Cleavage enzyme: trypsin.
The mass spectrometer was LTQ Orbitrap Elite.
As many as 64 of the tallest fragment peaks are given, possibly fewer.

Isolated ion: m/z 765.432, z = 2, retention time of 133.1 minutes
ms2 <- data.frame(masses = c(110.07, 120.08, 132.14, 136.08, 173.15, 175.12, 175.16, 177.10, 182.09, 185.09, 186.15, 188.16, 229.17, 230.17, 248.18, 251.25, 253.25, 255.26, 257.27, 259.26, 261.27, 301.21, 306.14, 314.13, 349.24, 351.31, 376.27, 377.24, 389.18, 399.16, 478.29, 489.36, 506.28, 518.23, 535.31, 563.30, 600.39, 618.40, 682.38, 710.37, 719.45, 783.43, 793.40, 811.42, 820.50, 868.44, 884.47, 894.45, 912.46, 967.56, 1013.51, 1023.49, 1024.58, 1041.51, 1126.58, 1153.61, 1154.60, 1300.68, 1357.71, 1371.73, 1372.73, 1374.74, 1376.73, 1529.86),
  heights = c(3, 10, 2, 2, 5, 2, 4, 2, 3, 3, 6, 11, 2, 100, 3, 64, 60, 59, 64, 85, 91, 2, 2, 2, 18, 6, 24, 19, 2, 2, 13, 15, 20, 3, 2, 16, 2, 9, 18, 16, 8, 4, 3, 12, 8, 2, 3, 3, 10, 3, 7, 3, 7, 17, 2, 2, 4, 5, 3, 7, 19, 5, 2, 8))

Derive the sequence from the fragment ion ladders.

For the precursor at m/z 765.432 in charge state 2+, the neutral mass is 1528.849 Da.

y ladder, starting at 19.018 for water plus a proton, read from the C-terminus:
y1 376.27: +357.25 = K(+229.16)
y2 489.36: +113.09 = L/I
y3 618.40: +129.04 = E
y4 719.45: +101.05 = T
y5 820.50: +101.05 = T
y6 967.56: +147.06 = F
y7 1024.58: +57.02 = G
The whole peptide (MH+) lies 505.28 above the last y ion, matching a gap (could be E + F, after taking off the terminal +229.16, in either order)

Series: b; read from: N-terminus; start: a proton (1.007):
b1 377.24: +376.23 = F with the terminal +229.16
b2 506.28: +129.04 = E
b3 563.30: +57.02 = G
b4 710.37: +147.07 = F
b5 811.42: +101.05 = T
b6 912.46: +101.04 = T
b7 1041.51: +129.05 = E
b8 1154.60: +113.09 = L/I
MH+ minus water minus the last b ion: 357.25 = K(+229.16)

Spectrum assigned to (tmt)-FEGFTTEIK(tmt) (calc. 1528.854 Da). The ladders do not distinguish L from I.

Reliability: confident
Peak identities:
376.27,y1
489.36,y2
618.40,y3
719.45,y4
820.50,y5
967.56,y6
1024.58,y7
377.24,b1
506.28,b2
563.30,b3
710.37,b4
811.42,b5
912.46,b6
1041.51,b7
1154.60,b8
600.39,y3-H2O
793.40,b5-H2O
894.45,b6-H2O
1023.49,b7-H2O
349.24,a1
478.29,a2
535.31,a3
682.38,a4
783.43,a5
884.47,a6
1013.51,a7
1529.86,p
306.14,int. GFT
120.08,immonium F
230.17,tag ion